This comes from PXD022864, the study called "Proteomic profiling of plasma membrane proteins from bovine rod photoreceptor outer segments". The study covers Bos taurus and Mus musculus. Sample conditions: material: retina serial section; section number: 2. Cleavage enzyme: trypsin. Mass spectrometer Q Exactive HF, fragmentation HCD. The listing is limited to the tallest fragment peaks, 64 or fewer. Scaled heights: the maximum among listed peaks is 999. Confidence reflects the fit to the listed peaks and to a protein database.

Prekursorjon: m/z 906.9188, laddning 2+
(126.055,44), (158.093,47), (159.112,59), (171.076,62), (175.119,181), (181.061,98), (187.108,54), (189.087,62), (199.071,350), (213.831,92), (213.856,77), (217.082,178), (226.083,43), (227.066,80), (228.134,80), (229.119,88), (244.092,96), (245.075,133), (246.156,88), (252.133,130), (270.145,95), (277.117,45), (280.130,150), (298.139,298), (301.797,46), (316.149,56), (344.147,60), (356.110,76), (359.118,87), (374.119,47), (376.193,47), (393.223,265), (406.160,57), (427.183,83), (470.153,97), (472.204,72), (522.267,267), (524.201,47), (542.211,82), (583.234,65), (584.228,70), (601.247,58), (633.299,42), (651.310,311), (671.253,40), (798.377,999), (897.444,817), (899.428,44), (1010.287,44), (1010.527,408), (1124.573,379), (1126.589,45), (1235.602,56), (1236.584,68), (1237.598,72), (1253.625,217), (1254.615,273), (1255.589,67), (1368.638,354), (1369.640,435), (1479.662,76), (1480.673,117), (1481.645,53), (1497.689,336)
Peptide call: ESVQ(deam)DENLVFEEFAR
Posterior probability: 0.99
Other candidates: n/a
Modified residues: deamidation on Q4
Molecular formula: C79H117N19O30
Precursor error: +0.9 ppm
Source protein: S-arrestin (Sag, P20443)
Taxon: Mus musculus
Neutral mass: 1811.823 Da
Order taken from the database: E1-S2
Assignments: 158.093 y1-NH3 | 159.112 internal SV-CO | 175.119 y1 | 187.108 internal SV | 189.087 a2 | 199.071 b2-H2O | 217.082 b2 | 226.083 internal EN-H2O | 228.134 internal NL | 229.119 internal VQ(deam) | 244.092 internal EN | 245.075 internal Q(deam)D | 246.156 y2 | 277.117 internal FE | 298.139 b3-H2O | 316.149 b3 | 344.147 internal VQ(deam)D | 356.110 internal Q(deam)DE-H2O | 359.118 internal DEN | 374.119 internal Q(deam)DE | 376.193 y3-NH3 | 393.223 y3 | 406.160 internal FEE | 427.183 b4-H2O | 472.204 internal DENL | 522.267 y4 | 542.211 b5-H2O | 633.299 y5-H2O | 651.310 y5 | 671.253 b6-H2O | 798.377 y6 | 897.444 y7 | 1010.527 y8 | 1124.573 y9 | 1235.602 y10-H2O | 1236.584 y10-NH3 | 1237.598 y10-NH3 isotope | 1253.625 y10 | 1368.638 y11 | 1369.640 y11 isotope | 1479.662 y12-H2O | 1480.673 y12-NH3 | 1497.689 y12